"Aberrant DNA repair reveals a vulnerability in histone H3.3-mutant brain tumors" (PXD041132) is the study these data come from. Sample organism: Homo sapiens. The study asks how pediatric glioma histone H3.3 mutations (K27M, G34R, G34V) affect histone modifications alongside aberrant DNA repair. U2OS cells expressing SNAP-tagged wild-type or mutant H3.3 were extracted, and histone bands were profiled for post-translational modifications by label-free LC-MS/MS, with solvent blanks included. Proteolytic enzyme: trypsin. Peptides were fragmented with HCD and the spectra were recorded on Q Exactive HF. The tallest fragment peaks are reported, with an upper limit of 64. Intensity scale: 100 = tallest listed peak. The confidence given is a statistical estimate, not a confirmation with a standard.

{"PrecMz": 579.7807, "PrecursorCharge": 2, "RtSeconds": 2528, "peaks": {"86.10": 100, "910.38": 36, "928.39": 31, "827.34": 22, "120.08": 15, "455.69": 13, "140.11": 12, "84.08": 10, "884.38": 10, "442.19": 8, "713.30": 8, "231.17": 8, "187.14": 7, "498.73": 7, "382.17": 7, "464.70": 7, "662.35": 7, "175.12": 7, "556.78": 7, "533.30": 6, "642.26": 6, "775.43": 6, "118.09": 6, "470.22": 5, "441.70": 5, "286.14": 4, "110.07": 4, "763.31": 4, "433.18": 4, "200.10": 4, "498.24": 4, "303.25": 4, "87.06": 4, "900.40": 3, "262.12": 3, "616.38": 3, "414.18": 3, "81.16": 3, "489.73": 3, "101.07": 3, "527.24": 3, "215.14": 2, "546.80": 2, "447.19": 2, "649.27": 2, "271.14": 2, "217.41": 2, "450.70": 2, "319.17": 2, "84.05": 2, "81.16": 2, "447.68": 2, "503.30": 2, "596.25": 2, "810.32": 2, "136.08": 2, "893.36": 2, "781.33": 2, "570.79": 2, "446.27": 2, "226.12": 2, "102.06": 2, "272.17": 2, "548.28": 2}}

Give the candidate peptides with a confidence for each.
FNAHGDANTIV 0.99

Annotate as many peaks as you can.
ion	m/z
immonium L/I	86.10
immonium N	87.06
immonium H	110.07
y1	118.09
immonium F	120.08
internal-TI-CO	187.14
internal-TI	215.14
y2	231.17
b2	262.12
b8^2	414.18
b9-H2O^2	455.69
b9^2	464.70
b4	470.22
b5	527.24
b6	642.26
b7	713.30
b8-NH3	810.32
b8	827.34
a9	900.40
b9-H2O	910.38
b9	928.39